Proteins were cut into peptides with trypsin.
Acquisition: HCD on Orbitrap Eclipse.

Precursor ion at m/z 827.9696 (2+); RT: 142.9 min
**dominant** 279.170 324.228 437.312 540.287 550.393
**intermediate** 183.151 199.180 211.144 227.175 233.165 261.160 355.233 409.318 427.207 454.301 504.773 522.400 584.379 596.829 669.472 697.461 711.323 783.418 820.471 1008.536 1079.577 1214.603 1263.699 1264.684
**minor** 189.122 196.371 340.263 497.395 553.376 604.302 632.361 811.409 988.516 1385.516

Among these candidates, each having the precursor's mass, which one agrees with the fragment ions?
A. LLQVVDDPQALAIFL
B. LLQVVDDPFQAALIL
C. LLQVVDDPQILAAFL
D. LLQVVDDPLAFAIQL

The answer is A, LLQVVDDPQALAIFL. The matched b and y ions number 9 for A, 5 for B, 7 for C and 5 for D.

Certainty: 0.99
Fragment annotation: 199.180 = a2, 227.175 = b2, 261.160 = y2-H2O, 279.170 = y2, 355.233 = b3, 454.301 = b4, 553.376 = b5, 783.418 = b7, 1008.536 = b9, 1079.577 = b10, 1263.699 = b12